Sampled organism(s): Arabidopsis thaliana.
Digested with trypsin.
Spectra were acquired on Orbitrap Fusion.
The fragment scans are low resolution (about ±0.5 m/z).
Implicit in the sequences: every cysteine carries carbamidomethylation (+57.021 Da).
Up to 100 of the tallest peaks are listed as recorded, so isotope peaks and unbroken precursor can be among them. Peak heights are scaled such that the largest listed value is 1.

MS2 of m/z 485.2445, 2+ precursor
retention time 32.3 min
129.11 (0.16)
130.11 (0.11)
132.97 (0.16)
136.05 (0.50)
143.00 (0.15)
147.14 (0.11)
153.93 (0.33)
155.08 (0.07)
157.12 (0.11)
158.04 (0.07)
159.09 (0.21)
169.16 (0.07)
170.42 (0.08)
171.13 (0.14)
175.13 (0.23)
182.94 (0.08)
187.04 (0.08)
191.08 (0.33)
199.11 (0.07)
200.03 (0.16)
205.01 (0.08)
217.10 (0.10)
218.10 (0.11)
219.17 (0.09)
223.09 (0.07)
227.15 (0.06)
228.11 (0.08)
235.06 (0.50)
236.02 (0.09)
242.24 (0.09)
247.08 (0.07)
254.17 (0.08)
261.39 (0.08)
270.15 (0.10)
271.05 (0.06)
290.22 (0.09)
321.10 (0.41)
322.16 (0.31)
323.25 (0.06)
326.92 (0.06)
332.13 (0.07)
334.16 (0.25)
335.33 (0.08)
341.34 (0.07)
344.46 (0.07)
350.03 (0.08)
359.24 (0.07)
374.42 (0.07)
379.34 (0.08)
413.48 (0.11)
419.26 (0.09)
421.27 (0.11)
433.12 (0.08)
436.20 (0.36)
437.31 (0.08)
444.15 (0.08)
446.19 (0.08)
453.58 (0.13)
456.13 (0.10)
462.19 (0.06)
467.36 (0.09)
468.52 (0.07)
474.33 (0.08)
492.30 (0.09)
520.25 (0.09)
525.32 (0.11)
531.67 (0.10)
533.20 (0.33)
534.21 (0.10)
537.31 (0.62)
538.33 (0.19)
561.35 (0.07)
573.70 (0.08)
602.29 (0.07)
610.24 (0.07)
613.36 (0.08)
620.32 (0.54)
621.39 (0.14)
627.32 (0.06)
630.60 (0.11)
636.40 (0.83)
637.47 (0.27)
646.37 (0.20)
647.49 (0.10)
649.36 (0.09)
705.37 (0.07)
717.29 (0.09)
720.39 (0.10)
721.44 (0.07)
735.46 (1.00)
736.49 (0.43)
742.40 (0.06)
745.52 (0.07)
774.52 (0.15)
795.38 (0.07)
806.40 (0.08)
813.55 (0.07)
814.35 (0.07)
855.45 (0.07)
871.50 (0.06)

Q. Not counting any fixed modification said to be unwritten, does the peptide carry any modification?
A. Affirmative: oxidation on M2.

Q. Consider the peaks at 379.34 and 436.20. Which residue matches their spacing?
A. The difference is 56.86, which corresponds to glycine (G), residue mass 57.02.

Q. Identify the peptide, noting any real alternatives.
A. SM(ox)VVTGGFR, probability 0.99

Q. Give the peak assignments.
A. 157.12 is y(1)-H2O | 175.13 is y(1) | 217.10 is b(2)-H2O | 235.06 is b(2) | 334.16 is b(3) | 379.34 is y(3) | 419.26 is y(4)-NH3 | 436.20 is y(4) | 437.31 is y(4) isotope | 520.25 is y(5)-NH3 | 537.31 is y(5) | 538.33 is y(5) isotope | 636.40 is y(6) | 637.47 is y(6) isotope | 735.46 is y(7) | 736.49 is y(7) isotope | 795.38 is b(8)

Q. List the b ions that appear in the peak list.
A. b2, b3 and b8.

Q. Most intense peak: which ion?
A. m/z 735.46 is due to y(7), that is, the last 7 residues (VVTGGFR), charge 1+.

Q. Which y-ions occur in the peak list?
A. y1, y3, y4, y5, y6 and y7.